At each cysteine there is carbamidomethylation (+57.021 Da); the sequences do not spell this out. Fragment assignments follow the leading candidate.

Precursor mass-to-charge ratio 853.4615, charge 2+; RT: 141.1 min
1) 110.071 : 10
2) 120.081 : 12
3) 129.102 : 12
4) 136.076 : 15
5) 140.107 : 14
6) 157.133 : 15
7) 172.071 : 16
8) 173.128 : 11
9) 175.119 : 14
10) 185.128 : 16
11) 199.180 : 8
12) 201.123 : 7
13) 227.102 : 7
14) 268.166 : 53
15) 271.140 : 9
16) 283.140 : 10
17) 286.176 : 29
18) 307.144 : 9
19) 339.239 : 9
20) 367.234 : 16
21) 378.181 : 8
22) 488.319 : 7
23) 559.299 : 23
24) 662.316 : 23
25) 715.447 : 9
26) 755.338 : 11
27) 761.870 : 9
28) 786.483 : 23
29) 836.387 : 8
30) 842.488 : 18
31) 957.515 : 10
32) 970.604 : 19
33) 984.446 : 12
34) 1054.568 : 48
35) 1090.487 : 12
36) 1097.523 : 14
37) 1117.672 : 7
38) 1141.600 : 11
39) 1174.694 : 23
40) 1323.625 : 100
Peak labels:
- y1 +R, 175.119
- y4 +SLL, 488.319
- y6 +NL, 715.447
- y7 +A, 786.483
- y8 +K[+56.0262], 970.604
- y9 +F, 1117.672
- y10 +G, 1174.694
- b2 +IS, 201.123
- a2, 173.128
- Imm-F, 120.081
Peptide: ISDSEGFK[+56.0262]ANLSLLR
Estimated probability: 90%
Modified residues: propionylation on K8
Chemical formula: C75H124N20O25
Calculated mass: 1704.9046 Da
Bonds covered: 8 of 14
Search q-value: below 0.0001
Species: Homo sapiens
Observed mass: 1704.908 Da
Stretches of unproven order: I1-S2, D3-E5, N10-L11, S12-L14

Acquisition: Species in the dataset: Escherichia coli and Homo sapiens. Conditions of this sample: strain: A549; material: cells; treatment: 4% formaldehyde fixation; dose: 1 mM labeling reagent; time: 30 min labeling; medium: Ham's F-12K with 10% FBS. Enzymatic digestion was performed using trypsin. Note that the data were acquired on Orbitrap Eclipse with HCD fragmentation.